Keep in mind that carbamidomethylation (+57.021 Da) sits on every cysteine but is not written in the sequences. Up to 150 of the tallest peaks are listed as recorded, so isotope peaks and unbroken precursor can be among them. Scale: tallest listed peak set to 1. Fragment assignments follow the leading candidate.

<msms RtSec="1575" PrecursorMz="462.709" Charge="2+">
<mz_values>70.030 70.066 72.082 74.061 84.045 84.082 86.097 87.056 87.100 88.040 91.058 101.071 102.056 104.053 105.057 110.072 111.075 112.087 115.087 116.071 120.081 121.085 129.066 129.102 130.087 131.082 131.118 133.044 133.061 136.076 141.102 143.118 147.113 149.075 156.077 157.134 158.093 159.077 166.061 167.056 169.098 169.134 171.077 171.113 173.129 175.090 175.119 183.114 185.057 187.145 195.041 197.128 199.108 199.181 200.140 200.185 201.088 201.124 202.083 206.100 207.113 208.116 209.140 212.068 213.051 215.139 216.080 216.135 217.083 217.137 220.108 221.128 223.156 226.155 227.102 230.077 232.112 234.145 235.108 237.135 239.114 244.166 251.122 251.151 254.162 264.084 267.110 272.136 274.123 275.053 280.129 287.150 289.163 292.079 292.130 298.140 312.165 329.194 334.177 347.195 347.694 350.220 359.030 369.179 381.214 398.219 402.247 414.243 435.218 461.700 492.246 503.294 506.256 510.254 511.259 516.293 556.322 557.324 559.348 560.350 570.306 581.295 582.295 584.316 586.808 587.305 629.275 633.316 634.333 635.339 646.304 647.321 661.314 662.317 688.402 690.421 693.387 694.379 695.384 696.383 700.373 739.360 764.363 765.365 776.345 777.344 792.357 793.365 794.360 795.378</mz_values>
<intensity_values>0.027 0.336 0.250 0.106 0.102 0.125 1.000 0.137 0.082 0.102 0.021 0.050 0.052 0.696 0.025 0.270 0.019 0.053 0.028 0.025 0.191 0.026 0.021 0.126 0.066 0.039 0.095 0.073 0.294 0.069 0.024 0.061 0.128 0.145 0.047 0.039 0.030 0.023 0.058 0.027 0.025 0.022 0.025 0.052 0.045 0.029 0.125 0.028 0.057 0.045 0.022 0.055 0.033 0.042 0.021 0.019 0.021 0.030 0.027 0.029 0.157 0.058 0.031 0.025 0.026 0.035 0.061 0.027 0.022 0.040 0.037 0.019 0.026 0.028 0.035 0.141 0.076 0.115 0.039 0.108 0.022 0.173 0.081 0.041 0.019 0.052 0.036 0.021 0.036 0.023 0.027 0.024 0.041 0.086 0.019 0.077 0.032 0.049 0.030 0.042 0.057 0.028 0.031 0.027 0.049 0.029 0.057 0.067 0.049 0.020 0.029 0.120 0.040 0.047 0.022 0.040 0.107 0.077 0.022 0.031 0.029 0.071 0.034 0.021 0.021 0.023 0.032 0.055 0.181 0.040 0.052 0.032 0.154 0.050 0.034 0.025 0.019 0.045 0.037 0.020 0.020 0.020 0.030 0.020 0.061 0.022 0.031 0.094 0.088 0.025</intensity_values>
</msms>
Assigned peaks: y1 +N at 133.061, y5 at 646.304, y6 +F at 793.365, b3 +MFR at 435.218, b5 +PE at 661.314, b6 +M at 792.357, y5-NH3 at 629.275, y6-NH3 at 776.345, a2 at 251.122, a5 at 633.316, a6 at 764.363, immonium P at 70.066, immonium E-H2O at 84.045, immonium N at 87.056, immonium E at 102.056, immonium M at 104.053, immonium R-NH3 at 112.087, immonium F at 120.081, immonium M 13C at 105.057, immonium F 13C at 121.085, b5 13C at 662.317, a6 13C at 765.365, y6-NH3 13C at 777.344
Likeliest peptide: MFRPEMN
ID confidence: 65%
Other candidates: anything else [35%]
Measured neutral mass: 923.403 Da

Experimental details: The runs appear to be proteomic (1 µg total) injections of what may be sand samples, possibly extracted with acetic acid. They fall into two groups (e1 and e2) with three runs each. Enzyme used for proteolysis: trypsin. Fragment ions were generated by HCD.